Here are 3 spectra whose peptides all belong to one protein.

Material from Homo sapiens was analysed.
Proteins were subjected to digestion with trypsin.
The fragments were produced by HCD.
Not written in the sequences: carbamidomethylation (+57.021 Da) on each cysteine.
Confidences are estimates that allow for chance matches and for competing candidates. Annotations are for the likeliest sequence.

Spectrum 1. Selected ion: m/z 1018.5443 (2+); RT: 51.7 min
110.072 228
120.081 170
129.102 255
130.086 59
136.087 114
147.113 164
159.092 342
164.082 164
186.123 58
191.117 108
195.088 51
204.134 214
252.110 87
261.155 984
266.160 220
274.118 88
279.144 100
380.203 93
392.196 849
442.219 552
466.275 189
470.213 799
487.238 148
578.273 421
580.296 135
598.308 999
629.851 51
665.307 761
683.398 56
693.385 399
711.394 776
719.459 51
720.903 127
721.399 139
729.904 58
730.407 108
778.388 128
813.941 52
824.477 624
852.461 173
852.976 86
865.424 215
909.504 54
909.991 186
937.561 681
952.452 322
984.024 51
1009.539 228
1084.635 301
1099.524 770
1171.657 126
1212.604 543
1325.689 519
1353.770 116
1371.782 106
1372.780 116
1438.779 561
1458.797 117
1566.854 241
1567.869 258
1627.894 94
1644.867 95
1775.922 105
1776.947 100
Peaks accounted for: 110.07 [immonium H], 120.08 [immonium F], 129.10 [y(1)-H2O], 130.09 [y(1)-NH3], 147.11 [y(1)], 159.09 [immonium W], 186.12 [y(2)-H2O], 191.12 [a(2)], 195.09 [int GH], 204.13 [y(2)], 252.11 [int GGH], 261.16 [y(3)], 266.16 [int HK], 274.12 [int SW], 380.20 [int GGHK], 392.20 [y(4)], 442.22 [a(5)], 470.21 [b(5)], 578.27 [y(5)], 580.30 [b(6)-H2O], 598.31 [b(6)], 629.85 [b(12)^2+], 665.31 [y(6)], 683.40 [a(7)], 693.39 [b(7)-H2O], 711.39 [b(7)], 720.90 [b(14)-H2O^2+], 721.40 [b(14)-NH3^2+], 729.90 [b(14)^2+], 778.39 [y(7)], 813.94 [b(15)-H2O^2+], 824.48 [b(8)], 852.46 [y(15)^2+], 865.42 [y(8)], 937.56 [b(9)], 952.45 [y(9)], 1009.54 [precursor-H2O^2+], 1084.64 [b(10)], 1099.52 [y(10)], 1171.66 [b(11)], 1212.60 [y(11)], 1325.69 [y(12)], 1353.77 [b(13)-H2O], 1371.78 [b(13)], 1372.78 [b(13) isotope], 1438.78 [y(13)], 1458.80 [b(14)], 1566.85 [y(14)], 1567.87 [y(14) isotope], 1644.87 [b(15)], 1775.92 [b(16)]
Top hit: AFGGHKLLIFSSISWMGGK 99%

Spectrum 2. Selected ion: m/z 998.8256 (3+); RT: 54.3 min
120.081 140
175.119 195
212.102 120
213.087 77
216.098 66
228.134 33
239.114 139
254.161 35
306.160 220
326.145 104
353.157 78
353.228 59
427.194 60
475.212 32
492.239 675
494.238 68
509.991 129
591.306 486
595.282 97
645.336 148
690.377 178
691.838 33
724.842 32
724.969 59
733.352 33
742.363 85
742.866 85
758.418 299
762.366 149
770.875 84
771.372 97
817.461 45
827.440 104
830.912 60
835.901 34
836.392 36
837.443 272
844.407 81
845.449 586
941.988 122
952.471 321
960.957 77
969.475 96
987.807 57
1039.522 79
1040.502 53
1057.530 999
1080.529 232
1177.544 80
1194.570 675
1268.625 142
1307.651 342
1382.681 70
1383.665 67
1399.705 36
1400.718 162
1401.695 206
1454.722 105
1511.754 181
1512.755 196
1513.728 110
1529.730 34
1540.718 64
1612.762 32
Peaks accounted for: 120.08 [immonium F], 175.12 [y(1)], 212.10 [int PN], 213.09 [int PD], 216.10 [int NT], 228.13 [int IN], 254.16 [b(2)], 306.16 [y(2)], 326.15 [int PNN], 353.23 [b(3)], 427.19 [int PNNT], 475.21 [y(3)-NH3], 492.24 [y(3)], 591.31 [y(4)], 645.34 [b(5)], 690.38 [y(5)], 691.84 [b(12)^2+], 733.35 [b(13)-H2O^2+], 742.36 [b(13)^2+], 742.87 [b(13)^2+ isotope], 758.42 [b(6)], 762.37 [b(14)-NH3^2+], 770.88 [b(14)^2+], 771.37 [b(14)^2+ isotope], 817.46 [a(7)], 827.44 [b(7)-H2O], 835.90 [b(15)-NH3^2+], 837.44 [y(6)], 844.41 [b(15)^2+], 845.45 [b(7)], 952.47 [y(7)], 960.96 [y(16)-NH3^2+], 969.48 [y(16)^2+], 1039.52 [b(9)-H2O], 1040.50 [b(9)-NH3], 1057.53 [b(9)], 1080.53 [y(8)], 1177.54 [y(9)-NH3], 1194.57 [y(9)], 1268.63 [b(11)], 1307.65 [y(10)], 1382.68 [b(12)], 1454.72 [y(11)], 1511.75 [y(12)], 1512.76 [y(12) isotope]
Top hit: RPVYELSPDPNNTGFINQDFVVWMR 99%

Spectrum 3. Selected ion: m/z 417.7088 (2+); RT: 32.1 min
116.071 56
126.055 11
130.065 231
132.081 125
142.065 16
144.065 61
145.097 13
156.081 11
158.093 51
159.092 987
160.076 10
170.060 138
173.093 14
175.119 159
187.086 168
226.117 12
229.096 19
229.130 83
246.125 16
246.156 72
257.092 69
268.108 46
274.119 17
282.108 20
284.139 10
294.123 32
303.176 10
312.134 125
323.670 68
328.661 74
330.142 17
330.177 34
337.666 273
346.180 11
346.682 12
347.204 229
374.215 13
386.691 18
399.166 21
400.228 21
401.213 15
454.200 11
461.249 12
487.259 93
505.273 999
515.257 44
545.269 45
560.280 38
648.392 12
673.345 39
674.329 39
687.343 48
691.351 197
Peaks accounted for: 116.07 [a(1)], 144.07 [b(1)], 145.10 [int AT-CO], 158.09 [y(1)-NH3], 159.09 [immonium W], 173.09 [int AT], 175.12 [y(1)], 229.13 [y(2)-NH3], 246.13 [int WS-CO], 246.16 [y(2)], 274.12 [int WS], 312.13 [b(2)-H2O], 330.14 [b(2)], 330.18 [y(3)-NH3], 337.67 [y(6)-NH3^2+], 346.18 [y(6)^2+], 347.20 [y(3)], 399.17 [b(3)-H2O], 400.23 [y(4)-H2O], 401.21 [y(4)-NH3], 487.26 [y(5)-H2O], 505.27 [y(5)], 673.35 [y(6)-H2O], 674.33 [y(6)-NH3], 691.35 [y(6)]
Top hit: [+42.0106]-TWSATAR 99%

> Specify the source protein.
Cell cycle control protein 50B (TMEM30B, Q3MIR4).

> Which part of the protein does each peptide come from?
TWSATAR (2-8), RPVYELSPDPNNTGFINQDFVVWMR (231-255), AFGGHKLLIFSSISWMGGK (295-313).

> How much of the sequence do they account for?
The peptides cover 51 of the 351 residues, i.e. 15%.